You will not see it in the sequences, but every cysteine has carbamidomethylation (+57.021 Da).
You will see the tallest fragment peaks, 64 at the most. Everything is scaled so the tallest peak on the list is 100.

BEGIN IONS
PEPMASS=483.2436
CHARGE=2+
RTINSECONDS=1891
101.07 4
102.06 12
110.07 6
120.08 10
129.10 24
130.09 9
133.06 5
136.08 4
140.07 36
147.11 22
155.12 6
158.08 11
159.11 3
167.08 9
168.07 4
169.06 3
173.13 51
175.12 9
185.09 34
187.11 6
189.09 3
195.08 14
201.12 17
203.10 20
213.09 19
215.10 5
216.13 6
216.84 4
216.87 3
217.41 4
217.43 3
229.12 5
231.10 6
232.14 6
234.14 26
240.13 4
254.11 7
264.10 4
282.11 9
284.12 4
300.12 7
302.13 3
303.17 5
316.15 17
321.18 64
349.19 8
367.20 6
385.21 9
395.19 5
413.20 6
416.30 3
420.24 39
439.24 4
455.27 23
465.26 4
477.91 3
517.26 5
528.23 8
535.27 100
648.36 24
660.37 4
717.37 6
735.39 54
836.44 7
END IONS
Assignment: ETSLDVSSK [high]
PTMs: none
Elemental formula: C39H68N10O18
Calculated monoisotopic mass: 964.4713 Da
Backbone bonds with an ion: 8 of 8
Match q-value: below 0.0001
Species: Homo sapiens
Assigned peaks:
535.27: y5
321.18: y3
735.39: y7
173.13: int(SL-CO)
420.24: y4
234.14: y2
648.36: y6
129.10: y1-H2O
147.11: y1
203.10: a2
213.09: b2-H2O
201.12: int(SL)
316.15: int(SLD)
102.06: a1
130.09: y1-NH3
528.23: b5-H2O
300.12: b3-H2O
836.44: y8
187.11: int(VS)
231.10: b2
413.20: b4-H2O
216.13: y2-H2O
717.37: y7-H2O
517.26: y5-H2O
215.10: int(DV)
229.12: int(LD)
303.17: y3-H2O
284.12: int(DVS-H2O)
159.11: int(VS-CO)
189.09: int(TS)
302.13: int(DVS)

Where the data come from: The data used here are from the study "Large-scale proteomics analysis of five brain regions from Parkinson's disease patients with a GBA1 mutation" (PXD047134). Organism(s): Homo sapiens. The sample: material: brain tissue; clinical group: idiopathic Parkinson's disease. Digestion enzyme: trypsin. Acquisition details: instrument Q Exactive HF, fragmentation HCD.